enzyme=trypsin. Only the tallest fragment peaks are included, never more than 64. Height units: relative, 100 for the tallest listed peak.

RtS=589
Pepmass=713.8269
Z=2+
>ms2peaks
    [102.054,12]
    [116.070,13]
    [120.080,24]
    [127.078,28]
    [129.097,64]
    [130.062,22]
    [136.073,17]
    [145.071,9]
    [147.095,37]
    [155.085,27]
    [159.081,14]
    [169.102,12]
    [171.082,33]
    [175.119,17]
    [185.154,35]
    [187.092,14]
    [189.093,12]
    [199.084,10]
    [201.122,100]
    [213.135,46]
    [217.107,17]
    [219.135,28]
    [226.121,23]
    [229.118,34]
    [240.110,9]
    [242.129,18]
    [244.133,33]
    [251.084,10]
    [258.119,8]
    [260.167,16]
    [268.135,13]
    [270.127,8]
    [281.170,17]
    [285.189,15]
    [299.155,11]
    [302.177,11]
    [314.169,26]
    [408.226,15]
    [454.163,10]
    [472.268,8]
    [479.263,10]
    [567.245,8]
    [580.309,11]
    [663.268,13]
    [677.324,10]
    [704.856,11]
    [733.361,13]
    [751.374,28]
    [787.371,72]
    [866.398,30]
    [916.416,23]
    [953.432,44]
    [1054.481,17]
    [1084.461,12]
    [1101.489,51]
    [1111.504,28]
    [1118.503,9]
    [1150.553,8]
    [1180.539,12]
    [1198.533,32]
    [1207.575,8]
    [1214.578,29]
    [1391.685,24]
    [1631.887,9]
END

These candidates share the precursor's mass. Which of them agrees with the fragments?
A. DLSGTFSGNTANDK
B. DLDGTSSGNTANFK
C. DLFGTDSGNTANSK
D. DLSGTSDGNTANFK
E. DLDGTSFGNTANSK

Final answer: D, DLSGTSDGNTANFK.

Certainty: confident
Peak assignments: 201.12 = a2 | 953.43 = y9 | 229.12 = b2 | 1198.53 = y12 | 866.40 = y8 | 751.37 = y7 | 1111.50 = y11 | 120.08 = imm F | 1054.48 = y10 | 408.23 = y3 | 733.36 = y7-H2O | 580.31 = y5 | 677.32 = y6-NH3 | 479.26 = y4